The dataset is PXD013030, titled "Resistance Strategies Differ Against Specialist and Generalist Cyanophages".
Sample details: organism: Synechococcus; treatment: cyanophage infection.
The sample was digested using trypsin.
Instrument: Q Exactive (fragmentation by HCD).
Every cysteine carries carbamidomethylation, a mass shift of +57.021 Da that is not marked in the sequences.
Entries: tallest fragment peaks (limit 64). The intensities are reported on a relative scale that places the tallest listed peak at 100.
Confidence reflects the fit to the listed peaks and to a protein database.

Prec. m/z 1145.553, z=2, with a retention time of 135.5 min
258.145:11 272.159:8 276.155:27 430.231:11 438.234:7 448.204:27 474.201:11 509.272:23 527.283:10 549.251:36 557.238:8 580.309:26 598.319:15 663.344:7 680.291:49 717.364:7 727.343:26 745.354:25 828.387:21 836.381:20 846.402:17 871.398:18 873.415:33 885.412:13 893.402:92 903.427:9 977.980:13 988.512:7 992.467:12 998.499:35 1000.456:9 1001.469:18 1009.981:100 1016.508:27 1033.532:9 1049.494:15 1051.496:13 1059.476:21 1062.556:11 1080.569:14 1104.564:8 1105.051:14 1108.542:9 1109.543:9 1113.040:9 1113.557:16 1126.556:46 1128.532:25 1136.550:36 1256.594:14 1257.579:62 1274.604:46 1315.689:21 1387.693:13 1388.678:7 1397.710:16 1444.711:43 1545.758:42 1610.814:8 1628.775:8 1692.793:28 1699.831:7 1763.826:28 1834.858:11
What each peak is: y2-H2O = 258.145; b3 = 272.159; y2 = 276.155; b5-H2O = 438.234; y4 = 448.204; PSAAM[+15.9949] internal = 474.201; b6-H2O = 509.272; b6 = 527.283; y5 = 549.251; b7-H2O = 580.309; b7 = 598.319; y6 = 680.291; a8 = 717.364; b8-H2O = 727.343; b8 = 745.354; b9-H2O = 828.387; y8 = 836.381; b9 = 846.402; y18-H2O^2+ = 873.415; b10-H2O = 885.412; y9 = 893.402; b10 = 903.427; y21-CH4SO^2+ = 977.980; a11 = 988.512; y10 = 992.467; b11-H2O = 998.499; y21-NH3^2+ = 1001.469; y21^2+ = 1009.981; b11 = 1016.508; y11 = 1049.494; y22-H2O^2+ = 1051.496; b12-CH4SO = 1080.569; precursor-CH4SO^2+ = 1113.557; b12-H2O = 1126.556; y12-H2O = 1128.532; precursor-H2O^2+ = 1136.550; y13-H2O = 1256.594; y13-NH3 = 1257.579; y13 = 1274.604; y14 = 1387.693; b15 = 1397.710; y15 = 1444.711; y16 = 1545.758; b18 = 1610.814; y17 = 1692.793; y18-CH4SO = 1699.831; y18 = 1763.826; y19 = 1834.858
Best candidate: LGTPSAAM[+15.9949]TGIQPGVGGVMTGDEK
Match probability: 99%
Bonds covered: 16 of 23 | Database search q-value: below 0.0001 | Precursor neutral mass: 2289.091 Da | Order not fixed by the main ion series: L1-T3, P4-S5, Q12-P13, G17-V18, G21-D22, E23-K24